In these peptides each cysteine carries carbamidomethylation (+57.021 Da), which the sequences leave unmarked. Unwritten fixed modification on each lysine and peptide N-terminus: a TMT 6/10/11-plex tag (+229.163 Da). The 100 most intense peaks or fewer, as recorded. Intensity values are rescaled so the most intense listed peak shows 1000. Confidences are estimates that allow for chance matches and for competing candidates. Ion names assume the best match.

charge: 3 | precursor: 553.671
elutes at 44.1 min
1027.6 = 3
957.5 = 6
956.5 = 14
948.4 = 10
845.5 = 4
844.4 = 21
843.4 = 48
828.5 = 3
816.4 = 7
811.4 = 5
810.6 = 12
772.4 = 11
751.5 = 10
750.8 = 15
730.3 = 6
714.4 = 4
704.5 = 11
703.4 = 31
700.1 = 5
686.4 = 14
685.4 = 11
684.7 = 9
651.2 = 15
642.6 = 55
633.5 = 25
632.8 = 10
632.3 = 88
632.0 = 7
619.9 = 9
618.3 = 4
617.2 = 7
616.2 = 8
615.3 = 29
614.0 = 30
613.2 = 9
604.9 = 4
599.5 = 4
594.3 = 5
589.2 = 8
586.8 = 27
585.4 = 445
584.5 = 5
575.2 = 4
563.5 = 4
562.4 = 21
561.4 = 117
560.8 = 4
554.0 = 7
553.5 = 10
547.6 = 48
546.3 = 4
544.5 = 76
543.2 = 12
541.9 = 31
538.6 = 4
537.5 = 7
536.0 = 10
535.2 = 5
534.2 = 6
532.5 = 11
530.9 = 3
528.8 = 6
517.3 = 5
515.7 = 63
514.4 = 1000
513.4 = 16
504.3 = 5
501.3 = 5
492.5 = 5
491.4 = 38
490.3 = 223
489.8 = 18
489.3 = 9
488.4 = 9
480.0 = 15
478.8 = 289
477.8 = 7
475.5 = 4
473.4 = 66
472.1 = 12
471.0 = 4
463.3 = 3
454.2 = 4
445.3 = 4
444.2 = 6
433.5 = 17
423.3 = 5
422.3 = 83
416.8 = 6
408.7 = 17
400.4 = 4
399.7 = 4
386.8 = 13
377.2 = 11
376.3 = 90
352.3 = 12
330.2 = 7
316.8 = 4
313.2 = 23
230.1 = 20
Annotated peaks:
  376.3 y1+
  490.3 y2+
  561.4 y3+
  632.3 y4+
  703.4 y5+
  843.4 b7+
  422.3 b7++
  478.8 b8++
  514.4 b9++
  585.4 b11++
  642.6 b12++
  615.3 y4-NH3+
  377.2 y1+ M+1
  491.4 y2+ M+1
  562.4 y3+ M+1
  616.2 y4-NH3+ M+1
  704.5 y5+ M+1
  844.4 b7+ M+1
Sequence: TLDAAAALAAANK
Confidence: 99%
Chemical formula: C67[13C]8H129N17[15N]2O22; Intensity explained: 73%; Bonds covered: 6 of 12; Protein match: Glycine--tRNA ligase beta subunit (glyS, P00961); Protein's organism: Escherichia coli; Observed mass: 1657.991 Da; Residues the ladder does not order: T1-A7

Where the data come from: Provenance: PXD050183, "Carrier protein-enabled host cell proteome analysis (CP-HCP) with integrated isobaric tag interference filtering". Sample organism: Escherichia coli. The sample: strain: DH5-alpha; material: cell lysate digest; medium: LB broth. The proteins were cleaved with trypsin. Spectra were acquired by CID fragmentation; the instrument was Orbitrap Fusion. Fragment m/z values are accurate only to about 0.5.